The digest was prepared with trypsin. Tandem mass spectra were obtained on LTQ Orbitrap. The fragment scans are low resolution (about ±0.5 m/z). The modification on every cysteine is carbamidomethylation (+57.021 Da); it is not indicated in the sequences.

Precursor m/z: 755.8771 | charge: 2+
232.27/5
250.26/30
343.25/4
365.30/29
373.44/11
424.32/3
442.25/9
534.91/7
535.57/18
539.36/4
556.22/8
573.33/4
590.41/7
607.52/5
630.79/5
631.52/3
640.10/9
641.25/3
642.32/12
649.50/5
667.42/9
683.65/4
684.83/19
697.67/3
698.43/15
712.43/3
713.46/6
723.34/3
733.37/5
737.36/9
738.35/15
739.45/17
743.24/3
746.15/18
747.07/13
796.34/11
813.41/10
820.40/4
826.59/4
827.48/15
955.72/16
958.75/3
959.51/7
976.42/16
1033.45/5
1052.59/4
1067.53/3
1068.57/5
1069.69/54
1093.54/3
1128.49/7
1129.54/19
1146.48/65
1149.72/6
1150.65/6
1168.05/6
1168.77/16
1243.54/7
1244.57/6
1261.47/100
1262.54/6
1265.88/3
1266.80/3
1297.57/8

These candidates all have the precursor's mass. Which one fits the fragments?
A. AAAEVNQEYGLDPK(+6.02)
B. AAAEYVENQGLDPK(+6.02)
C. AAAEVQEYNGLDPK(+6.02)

Answer: A

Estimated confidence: 99%
Ion assignments:
y2+: 250.26
y3+: 365.30
y6+: 698.43
y7+: 827.48
y8+: 955.72
y9+: 1069.69
y10+: 1168.77
y11+: 1297.57
y11++: 649.50
y12++: 684.83
b4+: 343.25
b5+: 442.25
b6+: 556.22
b8+: 813.41
b9+: 976.42
b10+: 1033.45
b11+: 1146.48
b12+: 1261.47
y2-H2O+: 232.27
y9-NH3+: 1052.59
y10-H2O+: 1150.65
b5-H2O+: 424.32
b6-NH3+: 539.36
b7-NH3+: 667.42
b8-NH3+: 796.34
b9-NH3+: 959.51
b11-H2O+: 1128.49
b11-NH3+: 1129.54
b12-H2O+: 1243.54
y5+ or y9++: 535.57
b12+ 13C: 1262.54